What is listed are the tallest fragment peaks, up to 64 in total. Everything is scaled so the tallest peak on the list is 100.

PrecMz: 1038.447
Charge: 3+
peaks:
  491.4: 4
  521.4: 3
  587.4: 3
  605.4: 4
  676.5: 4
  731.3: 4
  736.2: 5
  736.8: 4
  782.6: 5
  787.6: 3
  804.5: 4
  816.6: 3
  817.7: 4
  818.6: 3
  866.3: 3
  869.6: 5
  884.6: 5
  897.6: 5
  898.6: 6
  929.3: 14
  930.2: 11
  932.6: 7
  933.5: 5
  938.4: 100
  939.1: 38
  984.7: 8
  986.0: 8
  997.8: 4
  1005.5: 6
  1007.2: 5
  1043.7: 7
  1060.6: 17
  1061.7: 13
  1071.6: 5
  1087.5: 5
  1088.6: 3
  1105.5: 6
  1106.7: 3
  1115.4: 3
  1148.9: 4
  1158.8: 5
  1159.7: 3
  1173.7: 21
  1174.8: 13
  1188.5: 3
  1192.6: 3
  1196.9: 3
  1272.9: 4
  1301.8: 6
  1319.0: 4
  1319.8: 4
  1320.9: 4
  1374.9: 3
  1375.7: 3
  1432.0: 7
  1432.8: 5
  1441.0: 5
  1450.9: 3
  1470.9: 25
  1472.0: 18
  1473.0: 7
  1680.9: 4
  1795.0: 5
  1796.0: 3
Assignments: 521.4 -> y5, 731.3 -> b7, 782.6 -> y8, 869.6 -> y9, 984.7 -> y10, 1071.6 -> y11, 1148.9 -> y22²⁺, 1158.8 -> y12, 1159.7 -> y12+i, 1319.8 -> b13, 1320.9 -> b13+i, 1441.0 -> b28²⁺, 1680.9 -> y16, 1795.0 -> y17
Call: NHSSASFSSSITINTTC(cam)C(cam)SSS(fo)SSSSSSLSK
Estimated probability: 35%
Alternative assignments: NHSSASFSSSITINTTC(cam)C(cam)SSSS(fo)SSSSSLSK, probability 20%; NHSSASFSSSITINTTC(cam)C(cam)SS(fo)SSSSSSSLSK, probability 10%; NHSSASFSSSITINTTC(cam)C(cam)S(fo)SSSSSSSSLSK, probability 5%; another sequence or form, probability 30%
Observed mass: 3112.319 Da

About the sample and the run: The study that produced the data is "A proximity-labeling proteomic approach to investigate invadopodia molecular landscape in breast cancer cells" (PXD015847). Taxonomy: Homo sapiens. Conditions of this sample: strain: MDA-MB-231; material: cells; extract: avidin pulldown of biotinylated proteins. Enzymatic digestion was performed using trypsin. MS used: LTQ Orbitrap Velos. Fragment masses are of low resolution, good to about 0.5 m/z.